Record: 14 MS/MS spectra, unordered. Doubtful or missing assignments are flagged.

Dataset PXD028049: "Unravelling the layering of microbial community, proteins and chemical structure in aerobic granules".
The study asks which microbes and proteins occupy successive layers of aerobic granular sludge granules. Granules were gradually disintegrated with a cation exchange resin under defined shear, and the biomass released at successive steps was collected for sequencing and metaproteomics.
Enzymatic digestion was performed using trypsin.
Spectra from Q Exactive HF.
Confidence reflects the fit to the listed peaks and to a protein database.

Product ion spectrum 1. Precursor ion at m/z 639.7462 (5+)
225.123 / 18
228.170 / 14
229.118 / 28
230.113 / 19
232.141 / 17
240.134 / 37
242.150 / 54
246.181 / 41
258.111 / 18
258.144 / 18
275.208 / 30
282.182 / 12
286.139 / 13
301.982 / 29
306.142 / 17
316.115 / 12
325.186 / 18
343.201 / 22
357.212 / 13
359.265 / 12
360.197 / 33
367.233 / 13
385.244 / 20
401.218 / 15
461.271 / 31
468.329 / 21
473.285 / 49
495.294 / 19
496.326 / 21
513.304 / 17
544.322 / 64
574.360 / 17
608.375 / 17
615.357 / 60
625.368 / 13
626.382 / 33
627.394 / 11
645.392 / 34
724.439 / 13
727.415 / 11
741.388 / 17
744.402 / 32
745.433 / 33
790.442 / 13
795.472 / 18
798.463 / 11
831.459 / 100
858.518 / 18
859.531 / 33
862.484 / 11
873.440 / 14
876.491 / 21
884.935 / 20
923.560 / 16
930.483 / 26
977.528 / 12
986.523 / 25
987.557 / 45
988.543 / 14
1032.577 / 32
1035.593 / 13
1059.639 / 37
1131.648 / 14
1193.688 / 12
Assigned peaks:
| m/z | ion |
|---|---|
| 246.181 | y2 +VK |
| 359.265 | y3 +L |
| 496.326 | y4 +H |
| 625.368 | y5 +E |
| 724.439 | y6 +V |
| 795.472 | y7 +A |
| 923.560 | y8 +K |
| 741.388 | y13^2+ |
| 884.935 | y16^2+ +SAE |
| 242.150 | b2 +LQ |
| 343.201 | b3 +T |
| 513.304 | b5 +LG |
| 626.382 | b6 +L |
| 228.170 | y2-H2O |
| 225.123 | b2-NH3 |
| 325.186 | b3-H2O |
| 495.294 | b5-H2O |
| 608.375 | b6-H2O |
| 1193.688 | b12-H2O |
| 240.134 | internal-GTV-H2O |
| 258.111 | internal-AEG |
| 258.144 | internal-GTV |
| 316.115 | internal-EGE |
| 357.212 | internal-GTVV |
| 385.244 | internal-TLGL |
Suggested sequence: LQTLGLTQGTVVTISAEGEDEQKAVEHLVK as its M+1 isotope
Confidence in the match: 0.45
Alternative assignments: LQTLGLTQGTVVTLSAEGEDEQKAVEHLVK as its M+1 isotope (0.45)
The I/L forms fit the peaks equally well.

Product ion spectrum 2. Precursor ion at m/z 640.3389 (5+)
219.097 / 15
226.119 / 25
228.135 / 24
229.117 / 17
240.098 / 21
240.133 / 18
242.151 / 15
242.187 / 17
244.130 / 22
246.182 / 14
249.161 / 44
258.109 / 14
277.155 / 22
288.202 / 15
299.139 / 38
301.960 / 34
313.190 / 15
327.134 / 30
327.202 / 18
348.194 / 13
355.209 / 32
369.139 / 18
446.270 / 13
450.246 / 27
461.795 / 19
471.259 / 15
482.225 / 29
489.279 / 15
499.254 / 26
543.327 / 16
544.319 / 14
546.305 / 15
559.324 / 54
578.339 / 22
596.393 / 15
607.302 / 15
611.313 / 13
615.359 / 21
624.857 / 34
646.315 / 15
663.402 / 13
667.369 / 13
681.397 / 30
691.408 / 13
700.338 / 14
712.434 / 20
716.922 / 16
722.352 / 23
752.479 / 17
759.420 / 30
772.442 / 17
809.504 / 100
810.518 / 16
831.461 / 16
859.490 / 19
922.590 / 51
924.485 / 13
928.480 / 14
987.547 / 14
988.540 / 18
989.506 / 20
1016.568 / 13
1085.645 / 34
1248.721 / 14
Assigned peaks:
| m/z | ion |
|---|---|
| 355.209 | y3 +HAK |
| 242.151 | y4^2+ +K |
| 596.393 | y5 +I |
| 752.479 | y7 +GV |
| 809.504 | y8 +G |
| 922.590 | y9 +I |
| 461.795 | y9^2+ |
| 1085.645 | y10 +Y |
| 543.327 | y10^2+ |
| 1248.721 | y11 +Y |
| 624.857 | y11^2+ |
| 681.397 | y12^2+ +L |
| 716.922 | y13^2+ +A |
| 499.254 | b5 |
| 646.315 | b6 +F |
| 772.442 | y14-NH3^2+ |
| 369.139 | b4-NH3 |
| 482.225 | b5-NH3 |
| 700.338 | b7-NH3 |
| 244.130 | a3 |
| 471.259 | a5 |
| 228.135 | internal-IGG |
| 313.190 | internal-QAL |
| 327.202 | internal-VNL |
| 348.194 | internal-ALY |
Suggested sequence: N(+0.98)GVNLFAGDKYAGLSEQALYYIGGVIKHAK
Confidence in the match: 0.75
Alternative assignments: NGVN(+0.98)LFAGDKYAGLSEQALYYIGGVIKHAK (0.10)
The fragments leave the site open.

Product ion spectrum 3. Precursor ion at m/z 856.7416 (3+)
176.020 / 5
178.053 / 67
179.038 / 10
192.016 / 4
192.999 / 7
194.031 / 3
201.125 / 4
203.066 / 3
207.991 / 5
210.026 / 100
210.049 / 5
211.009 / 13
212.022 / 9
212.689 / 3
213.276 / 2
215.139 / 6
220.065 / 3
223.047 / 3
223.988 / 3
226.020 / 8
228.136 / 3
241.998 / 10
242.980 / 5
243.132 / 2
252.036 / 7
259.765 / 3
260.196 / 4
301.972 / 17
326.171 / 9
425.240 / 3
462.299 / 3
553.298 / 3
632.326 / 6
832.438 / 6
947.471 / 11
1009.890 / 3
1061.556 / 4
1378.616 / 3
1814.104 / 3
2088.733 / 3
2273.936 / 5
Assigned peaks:
| m/z | ion |
|---|---|
| 260.196 | y2 +IK |
| 632.326 | y5 +QDE |
| 832.438 | y7 +SI |
| 947.471 | y8 +D |
| 243.132 | b2 +EL |
| 326.171 | b3-H2O |
| 425.240 | b4-H2O |
| 553.298 | b5-H2O |
| 215.139 | a2 |
Suggested sequence: ELTVQASTGTNSDSDLDSIQDEIK as its M+2 isotope
Confidence in the match: 0.60
Alternative assignments: none in contention

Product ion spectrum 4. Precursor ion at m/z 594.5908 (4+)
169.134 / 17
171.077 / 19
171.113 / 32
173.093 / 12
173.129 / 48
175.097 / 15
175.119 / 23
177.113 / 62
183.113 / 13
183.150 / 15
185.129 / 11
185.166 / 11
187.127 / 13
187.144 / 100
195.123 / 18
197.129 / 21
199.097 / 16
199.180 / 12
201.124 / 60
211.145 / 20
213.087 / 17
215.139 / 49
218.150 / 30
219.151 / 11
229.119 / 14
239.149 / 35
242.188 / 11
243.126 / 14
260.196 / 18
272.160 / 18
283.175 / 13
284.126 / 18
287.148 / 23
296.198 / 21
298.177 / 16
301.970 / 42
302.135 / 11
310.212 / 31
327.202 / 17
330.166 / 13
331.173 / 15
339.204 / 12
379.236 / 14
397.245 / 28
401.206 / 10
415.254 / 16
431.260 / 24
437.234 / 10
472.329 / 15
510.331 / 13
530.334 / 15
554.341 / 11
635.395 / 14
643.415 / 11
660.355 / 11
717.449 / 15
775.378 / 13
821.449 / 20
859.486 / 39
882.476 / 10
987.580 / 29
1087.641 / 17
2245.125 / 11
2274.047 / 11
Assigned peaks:
| m/z | ion |
|---|---|
| 218.150 | y2 +AK |
| 431.260 | y4 +NV |
| 530.334 | y5 +V |
| 643.415 | y6 +L |
| 859.486 | y8 +SE |
| 987.580 | y9 +K |
| 201.124 | b2 +VT |
| 415.254 | b4 +IT |
| 183.113 | b2-H2O |
| 296.198 | b3-H2O |
| 397.245 | b4-H2O |
| 510.331 | b5-H2O |
| 173.129 | a2 |
| 272.160 | internal-TAV |
| 284.126 | internal-ETA-H2O |
| 302.135 | internal-ETA |
| 327.202 | internal-LVN |
| 330.166 | internal-SIE |
Suggested sequence: VTITIAADSIETAVKSELVNVAK as its M+3 isotope
Confidence in the match: 0.90
Alternative assignments: none in contention
Share of listed intensity explained: 32%

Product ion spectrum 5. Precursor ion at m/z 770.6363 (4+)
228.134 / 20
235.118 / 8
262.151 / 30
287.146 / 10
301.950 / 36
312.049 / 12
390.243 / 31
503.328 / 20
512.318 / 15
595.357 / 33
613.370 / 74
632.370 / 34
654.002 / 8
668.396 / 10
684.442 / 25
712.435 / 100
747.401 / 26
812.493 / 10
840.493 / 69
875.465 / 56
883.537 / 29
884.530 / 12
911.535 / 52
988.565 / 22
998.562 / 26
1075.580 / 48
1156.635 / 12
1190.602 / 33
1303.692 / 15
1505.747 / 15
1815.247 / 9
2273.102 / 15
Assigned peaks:
| m/z | ion |
|---|---|
| 262.151 | y2 +SR |
| 390.243 | y3 +K |
| 503.328 | y4 +I |
| 632.370 | y5 +E |
| 747.401 | y6 +D |
| 875.465 | y7 +Q |
| 1075.580 | y9 +SI |
| 1190.602 | y10 +D |
| 1303.692 | y11 +L |
| 1505.747 | y13 +SD |
| 512.318 | b4 |
| 613.370 | b5 +T |
| 712.435 | b6 +V |
| 840.493 | b7 +Q |
| 911.535 | b8 +A |
| 998.562 | b9 +S |
| 1156.635 | b11 +TG |
| 595.357 | b5-H2O |
| 684.442 | a6 |
| 883.537 | a8 |
| 228.134 | internal-VQ |
Suggested sequence: IRELTVQASTGTNSDSDLDSIQDEIKSR as its M+1 isotope
Confidence in the match: 0.95
Alternative assignments: none in contention
Share of listed intensity explained: 83%

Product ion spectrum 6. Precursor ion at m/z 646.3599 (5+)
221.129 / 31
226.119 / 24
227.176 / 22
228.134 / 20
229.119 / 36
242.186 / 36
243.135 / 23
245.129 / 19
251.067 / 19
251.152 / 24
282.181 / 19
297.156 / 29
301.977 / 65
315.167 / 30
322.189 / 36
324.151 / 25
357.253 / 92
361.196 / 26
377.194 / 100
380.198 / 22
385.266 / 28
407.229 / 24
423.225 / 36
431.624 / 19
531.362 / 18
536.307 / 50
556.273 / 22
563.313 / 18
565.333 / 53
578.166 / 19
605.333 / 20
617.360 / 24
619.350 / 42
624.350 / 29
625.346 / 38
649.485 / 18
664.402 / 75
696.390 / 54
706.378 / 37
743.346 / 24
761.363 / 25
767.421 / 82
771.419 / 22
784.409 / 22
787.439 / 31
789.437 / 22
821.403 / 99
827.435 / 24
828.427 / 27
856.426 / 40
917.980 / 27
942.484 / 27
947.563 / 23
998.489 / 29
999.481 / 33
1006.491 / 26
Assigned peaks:
| m/z | ion |
|---|---|
| 357.253 | y3 +PLK |
| 625.346 | y5 +HM |
| 696.390 | y6 +A |
| 767.421 | y7 +A |
| 917.980 | y17^2+ |
| 242.186 | b2 +KI |
| 565.333 | b5 +PPE |
| 664.402 | b6 +V |
| 947.563 | b9-H2O |
| 297.156 | internal-SLN-H2O |
| 315.167 | internal-SLN |
| 423.225 | internal-PPEV |
| 536.307 | internal-PPEVL |
| 624.350 | internal-PARLAD |
Suggested sequence: KIPPEVLTSLNSIDDPARLADTIAAHMPLK as its M+1 isotope
Confidence in the match: 0.85
Alternative assignments: none in contention
Share of listed intensity explained: 34%

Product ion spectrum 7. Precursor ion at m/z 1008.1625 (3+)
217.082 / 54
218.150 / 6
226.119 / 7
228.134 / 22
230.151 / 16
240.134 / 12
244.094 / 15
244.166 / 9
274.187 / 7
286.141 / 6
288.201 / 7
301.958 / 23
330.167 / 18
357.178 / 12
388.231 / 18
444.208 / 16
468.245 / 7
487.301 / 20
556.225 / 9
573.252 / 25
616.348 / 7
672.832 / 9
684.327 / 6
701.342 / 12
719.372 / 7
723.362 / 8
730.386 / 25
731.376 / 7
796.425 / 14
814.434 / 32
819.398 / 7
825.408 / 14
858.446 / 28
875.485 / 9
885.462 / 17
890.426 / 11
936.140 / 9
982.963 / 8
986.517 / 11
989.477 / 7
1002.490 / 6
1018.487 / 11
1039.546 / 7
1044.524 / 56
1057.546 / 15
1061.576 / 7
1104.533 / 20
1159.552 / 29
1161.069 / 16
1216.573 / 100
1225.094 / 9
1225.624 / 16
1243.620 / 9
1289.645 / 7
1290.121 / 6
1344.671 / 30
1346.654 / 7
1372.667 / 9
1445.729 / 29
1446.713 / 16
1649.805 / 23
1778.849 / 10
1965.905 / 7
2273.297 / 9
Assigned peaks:
| m/z | ion |
|---|---|
| 274.187 | y2 +VR |
| 388.231 | y3 +N |
| 487.301 | y4 +V |
| 616.348 | y5 +E |
| 730.386 | y6 +N |
| 858.446 | y7 +Q |
| 1044.524 | y8 +W |
| 1159.552 | y9 +D |
| 1216.573 | y10 +G |
| 1344.671 | y11 +K |
| 672.832 | y11^2+ |
| 1445.729 | y12 +T |
| 723.362 | y12^2+ |
| 1649.805 | y14 +GF |
| 825.408 | y14^2+ |
| 1778.849 | y15 +E |
| 982.963 | y16^2+ +W |
| 1018.487 | y17^2+ +A |
| 1104.533 | y19^2+ +AT |
| 1161.069 | y20^2+ +L |
| 1289.645 | y22^2+ +EK |
| 1346.654 | y23^2+ +N |
| 217.082 | b2 +SE |
| 330.167 | b3 +L |
| 444.208 | b4 +N |
| 573.252 | b5 +E |
| 701.342 | b6 +K |
| 814.434 | b7 +L |
| 885.462 | b8 +A |
| 986.517 | b9 +T |
| 1057.546 | b10 +A |
| 1243.620 | b11 +W |
| 1372.667 | b12 +E |
| 989.477 | b18^2+ |
| 357.178 | y6-NH3^2+ |
| 556.225 | b5-NH3 |
| 684.327 | b6-NH3 |
| 796.425 | b7-H2O |
| 1039.546 | b10-H2O |
| 1225.624 | b11-H2O |
| 228.134 | internal-LN |
| 230.151 | internal-TK |
| 244.094 | internal-NE |
Suggested sequence: SELNEKLATAWEGFTKGDWQNEVNVR as its M+1 isotope
Confidence in the match: 0.99
Alternative assignments: none in contention
Share of listed intensity explained: 81%

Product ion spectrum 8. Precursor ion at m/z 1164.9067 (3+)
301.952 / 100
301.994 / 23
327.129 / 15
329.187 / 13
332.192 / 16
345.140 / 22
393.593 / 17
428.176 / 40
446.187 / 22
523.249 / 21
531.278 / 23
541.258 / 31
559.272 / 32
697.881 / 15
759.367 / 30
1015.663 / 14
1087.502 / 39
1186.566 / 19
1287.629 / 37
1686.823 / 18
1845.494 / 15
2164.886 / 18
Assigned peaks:
| m/z | ion |
|---|---|
| 332.192 | y3 +NAK |
| 759.367 | y6 +YTY |
| 1087.502 | y10 |
| 1186.566 | y11 +V |
| 1287.629 | y12 +T |
| 1686.823 | y16 |
| 345.140 | b3 +TEN |
| 446.187 | b4 +T |
| 559.272 | b5 +L |
| 327.129 | b3-H2O |
| 428.176 | b4-H2O |
| 541.258 | b5-H2O |
| 531.278 | a5 |
Suggested sequence: TENTLLTTDAAFDKLGN(+0.98)GDKVTVGGVDYTYNAK
Confidence in the match: 0.85
Alternative assignments: none in contention
Share of listed intensity explained: 59%

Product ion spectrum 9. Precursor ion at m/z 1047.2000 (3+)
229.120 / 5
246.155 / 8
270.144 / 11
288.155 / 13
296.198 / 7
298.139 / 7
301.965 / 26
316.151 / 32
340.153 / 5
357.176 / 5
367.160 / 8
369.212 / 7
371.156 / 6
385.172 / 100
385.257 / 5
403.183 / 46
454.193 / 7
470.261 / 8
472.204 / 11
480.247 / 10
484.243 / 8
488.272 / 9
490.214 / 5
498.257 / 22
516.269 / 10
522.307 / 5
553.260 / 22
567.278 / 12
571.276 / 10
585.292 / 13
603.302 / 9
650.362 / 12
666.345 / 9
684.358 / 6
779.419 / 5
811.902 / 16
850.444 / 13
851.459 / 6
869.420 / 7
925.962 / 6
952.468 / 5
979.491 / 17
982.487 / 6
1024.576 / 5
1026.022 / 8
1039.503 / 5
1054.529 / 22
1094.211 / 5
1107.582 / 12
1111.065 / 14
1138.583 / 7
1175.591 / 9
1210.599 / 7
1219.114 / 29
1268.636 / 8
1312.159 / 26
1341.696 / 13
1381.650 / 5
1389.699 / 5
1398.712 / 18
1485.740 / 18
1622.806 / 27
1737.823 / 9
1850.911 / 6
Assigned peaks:
| m/z | ion |
|---|---|
| 246.155 | y2 +AR |
| 522.307 | y4 +YI |
| 650.362 | y5 +Q |
| 779.419 | y6 +E |
| 850.444 | y7 +A |
| 979.491 | y8 +E |
| 1107.582 | y9 +K |
| 1341.696 | y11 +PH |
| 1398.712 | y12 +G |
| 1485.740 | y13 +S |
| 1622.806 | y14 +H |
| 811.902 | y14^2+ |
| 1737.823 | y15 +D |
| 869.420 | y15^2+ |
| 1850.911 | y16 +L |
| 925.962 | y16^2+ |
| 982.487 | y17^2+ +L |
| 1026.022 | y18^2+ +S |
| 1054.529 | y19^2+ +G |
| 1111.065 | y20^2+ +L |
| 1219.114 | y22^2+ +SE |
| 1268.636 | y23^2+ +V |
| 1312.159 | y24^2+ +S |
| 316.151 | b3 +SDI |
| 403.183 | b4 +S |
| 516.269 | b5 +I |
| 603.302 | b6 +S |
| 1175.591 | b12 |
| 1210.599 | y22-NH3^2+ |
| 298.139 | b3-H2O |
| 385.172 | b4-H2O |
| 498.257 | b5-H2O |
| 585.292 | b6-H2O |
| 684.358 | b7-H2O |
| 1381.650 | b26-H2O^2+ |
| 288.155 | a3 |
| 488.272 | a5 |
| 229.120 | internal-DI |
Suggested sequence: SDISISVSELGSLLDHSGPHKEAEQYIAR as its M+1 isotope
Confidence in the match: 0.99
Alternative assignments: none in contention
Share of listed intensity explained: 73%

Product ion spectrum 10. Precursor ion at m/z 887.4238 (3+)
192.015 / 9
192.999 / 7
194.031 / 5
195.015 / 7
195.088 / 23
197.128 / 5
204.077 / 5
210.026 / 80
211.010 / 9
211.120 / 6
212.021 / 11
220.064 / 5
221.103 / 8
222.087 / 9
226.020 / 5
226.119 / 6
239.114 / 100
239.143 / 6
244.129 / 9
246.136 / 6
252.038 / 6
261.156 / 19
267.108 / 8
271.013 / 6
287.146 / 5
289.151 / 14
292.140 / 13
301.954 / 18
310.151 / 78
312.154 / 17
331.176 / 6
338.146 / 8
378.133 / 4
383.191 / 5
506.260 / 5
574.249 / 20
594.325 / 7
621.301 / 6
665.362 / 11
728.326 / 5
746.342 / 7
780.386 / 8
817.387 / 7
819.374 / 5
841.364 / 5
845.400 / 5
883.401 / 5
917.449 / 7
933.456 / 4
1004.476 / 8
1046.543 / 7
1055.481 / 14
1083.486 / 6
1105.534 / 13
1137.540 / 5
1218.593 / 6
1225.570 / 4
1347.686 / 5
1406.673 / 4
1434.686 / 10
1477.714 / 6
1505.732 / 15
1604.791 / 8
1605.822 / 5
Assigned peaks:
| m/z | ion |
|---|---|
| 1605.822 | y15 |
| 239.114 | b2 +TH |
| 310.151 | b3 +A |
| 621.301 | b6 +PVD |
| 883.401 | b8 +FD |
| 1055.481 | b10 +TA |
| 933.456 | b18^2+ |
| 221.103 | b2-H2O |
| 292.140 | b3-H2O |
| 211.120 | a2 |
| 312.154 | internal-PVD |
| 378.133 | internal-DFD |
| 383.191 | internal-APVD |
| 574.249 | internal-PVDFD |
Suggested sequence: THAPVDFDTALASTITSHDAGYIEK
Confidence in the match: 0.80
Alternative assignments: none in contention

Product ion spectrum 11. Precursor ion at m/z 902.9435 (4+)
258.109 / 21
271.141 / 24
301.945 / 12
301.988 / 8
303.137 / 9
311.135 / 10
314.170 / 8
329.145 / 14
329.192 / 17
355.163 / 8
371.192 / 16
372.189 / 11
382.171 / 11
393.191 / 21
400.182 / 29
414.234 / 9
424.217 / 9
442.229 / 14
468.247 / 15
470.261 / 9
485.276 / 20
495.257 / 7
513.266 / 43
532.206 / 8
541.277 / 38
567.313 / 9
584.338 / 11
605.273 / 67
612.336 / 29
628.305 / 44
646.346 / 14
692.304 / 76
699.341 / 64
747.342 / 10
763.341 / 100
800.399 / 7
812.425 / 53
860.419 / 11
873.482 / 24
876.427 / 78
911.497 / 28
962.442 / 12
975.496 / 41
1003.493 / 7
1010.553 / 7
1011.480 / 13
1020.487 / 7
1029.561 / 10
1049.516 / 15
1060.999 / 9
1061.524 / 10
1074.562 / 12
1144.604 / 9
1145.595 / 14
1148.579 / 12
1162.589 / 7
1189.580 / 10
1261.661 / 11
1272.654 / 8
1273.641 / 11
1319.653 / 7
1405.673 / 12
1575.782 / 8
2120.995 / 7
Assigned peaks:
| m/z | ion |
|---|---|
| 393.191 | y3 +AM(+15.99)R |
| 605.273 | y5 +PD |
| 303.137 | y5^2+ |
| 692.304 | y6 +S |
| 763.341 | y7 +A |
| 382.171 | y7^2+ |
| 876.427 | y8 +I |
| 975.496 | y9 +V |
| 1074.562 | y10 +V |
| 1189.580 | y11 +D |
| 271.141 | b4 |
| 400.182 | b5 +E |
| 513.266 | b6 +L |
| 612.336 | b7 +V |
| 800.399 | b9 +GM |
| 329.192 | y3-CH4SO |
| 541.277 | y5-CH4SO |
| 628.305 | y6-CH4SO |
| 699.341 | y7-CH4SO |
| 812.425 | y8-CH4SO |
| 911.497 | y9-CH4SO |
| 1272.654 | y12-CH4SO |
| 1003.493 | y18-H2O^2+ |
| 1273.641 | y23-H2O^2+ |
| 495.257 | b6-H2O |
| 372.189 | a5 |
| 584.338 | a7 |
| 258.109 | internal-GAE |
| 314.170 | internal-AEL |
| 329.145 | internal-AGAE |
| 371.192 | internal-GAEL |
Suggested sequence: AAGAELVGMEDLADQIKKGEMNFDVVIASPDAM(+15.99)R as its M+1 isotope
Confidence in the match: 0.85
Alternative assignments: none in contention
Share of listed intensity explained: 72%

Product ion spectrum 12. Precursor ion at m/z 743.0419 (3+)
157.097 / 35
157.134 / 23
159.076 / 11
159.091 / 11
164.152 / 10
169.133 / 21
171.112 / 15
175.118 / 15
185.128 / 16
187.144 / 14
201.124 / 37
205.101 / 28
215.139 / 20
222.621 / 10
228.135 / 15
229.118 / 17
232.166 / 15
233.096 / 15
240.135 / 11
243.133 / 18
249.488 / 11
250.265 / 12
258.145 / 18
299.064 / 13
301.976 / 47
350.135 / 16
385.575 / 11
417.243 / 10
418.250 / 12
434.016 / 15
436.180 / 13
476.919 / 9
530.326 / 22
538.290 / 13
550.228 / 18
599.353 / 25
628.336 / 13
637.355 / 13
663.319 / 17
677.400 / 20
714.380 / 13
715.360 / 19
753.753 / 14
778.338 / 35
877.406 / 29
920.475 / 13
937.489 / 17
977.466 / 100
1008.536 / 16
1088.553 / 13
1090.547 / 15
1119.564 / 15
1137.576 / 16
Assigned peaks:
| m/z | ion |
|---|---|
| 538.290 | y4 |
| 637.355 | y5 +V |
| 937.489 | y8 +N(+0.98)GK |
| 1008.536 | y9 +A |
| 1137.576 | y10 +E |
| 628.336 | b6 |
| 715.360 | b7 +S |
| 977.466 | b9 +FD |
| 1090.547 | b10 +I |
| 258.145 | y2-H2O |
| 920.475 | y8-NH3 |
| 1119.564 | y10-H2O |
| 350.135 | internal-SFD |
Suggested sequence: LRGETASFDIEAN(+0.98)GKVYVEK
Confidence in the match: 0.60
Alternative assignments: none in contention

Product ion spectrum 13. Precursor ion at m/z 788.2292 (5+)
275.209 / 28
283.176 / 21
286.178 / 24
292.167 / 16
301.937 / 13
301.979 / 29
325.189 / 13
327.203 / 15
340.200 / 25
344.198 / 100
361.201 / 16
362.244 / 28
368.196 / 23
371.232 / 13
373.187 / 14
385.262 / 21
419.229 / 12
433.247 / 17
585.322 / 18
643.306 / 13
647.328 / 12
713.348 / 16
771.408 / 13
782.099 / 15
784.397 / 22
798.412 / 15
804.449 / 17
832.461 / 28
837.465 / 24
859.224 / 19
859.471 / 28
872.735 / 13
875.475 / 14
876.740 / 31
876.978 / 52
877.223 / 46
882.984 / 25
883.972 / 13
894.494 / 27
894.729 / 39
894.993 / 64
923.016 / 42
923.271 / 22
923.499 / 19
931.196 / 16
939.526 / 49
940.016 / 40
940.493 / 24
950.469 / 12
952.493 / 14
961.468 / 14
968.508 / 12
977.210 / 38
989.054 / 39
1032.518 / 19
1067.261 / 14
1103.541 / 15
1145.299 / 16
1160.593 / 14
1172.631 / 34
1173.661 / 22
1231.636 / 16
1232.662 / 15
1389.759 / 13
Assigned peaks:
| m/z | ion |
|---|---|
| 275.209 | y2 +KK |
| 362.244 | y3 +S |
| 968.508 | y8 |
| 832.461 | y14^2+ |
| 882.984 | y15^2+ +T |
| 939.526 | y16^2+ +L |
| 989.054 | y17^2+ +V |
| 782.099 | y21^3+ |
| 931.196 | y25^3+ |
| 433.247 | b4 |
| 344.198 | b3-H2O |
| 283.176 | internal-KPG |
| 286.178 | internal-TIA |
| 368.196 | internal-PGNV |
Suggested sequence: FTIAASFGNVHGVYKPGNVVLTPTILRDSQEYVSKK as its M+1 isotope
Confidence in the match: 0.85
Alternative assignments: none in contention
Share of listed intensity explained: 28%

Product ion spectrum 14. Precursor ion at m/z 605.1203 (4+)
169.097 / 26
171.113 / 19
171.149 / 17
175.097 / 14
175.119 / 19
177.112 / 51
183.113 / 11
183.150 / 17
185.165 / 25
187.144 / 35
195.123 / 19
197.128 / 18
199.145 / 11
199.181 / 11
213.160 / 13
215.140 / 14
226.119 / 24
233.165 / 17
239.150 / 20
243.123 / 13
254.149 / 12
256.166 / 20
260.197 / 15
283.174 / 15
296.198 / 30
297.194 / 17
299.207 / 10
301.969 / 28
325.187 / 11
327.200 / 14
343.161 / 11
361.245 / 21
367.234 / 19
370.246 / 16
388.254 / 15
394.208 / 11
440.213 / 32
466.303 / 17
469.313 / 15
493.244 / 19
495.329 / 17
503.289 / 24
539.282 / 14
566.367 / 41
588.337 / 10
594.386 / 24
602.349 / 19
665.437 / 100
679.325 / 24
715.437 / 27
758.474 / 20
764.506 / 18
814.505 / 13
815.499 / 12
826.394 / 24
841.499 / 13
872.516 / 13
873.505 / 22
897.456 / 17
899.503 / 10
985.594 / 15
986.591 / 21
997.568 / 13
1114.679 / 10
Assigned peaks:
| m/z | ion |
|---|---|
| 260.197 | y2 +IK |
| 361.245 | y3 +T |
| 758.474 | y7 |
| 873.505 | y8 +N(+0.98) |
| 986.591 | y9 +I |
| 1114.679 | y10 +K |
| 171.113 | b2 +VA |
| 299.207 | b3 +K |
| 370.246 | b4 +A |
| 566.367 | b6 +PV |
| 665.437 | b7 +V |
| 764.506 | b8 +V |
| 177.112 | b4-NH3^2+ |
| 226.119 | internal-PAG |
| 296.198 | internal-PVV |
| 297.194 | internal-KAP |
| 325.187 | internal-VPAG |
| 343.161 | internal-AGVD |
| 367.234 | internal-APVV |
| 440.213 | internal-PAGVD |
| 539.282 | internal-PAGVDV |
Suggested sequence: VAKAPVVVPAGVDVKIN(+0.98)GQVITIK as its M+1 isotope
Confidence in the match: 0.90
Alternative assignments: none in contention
Share of listed intensity explained: 41%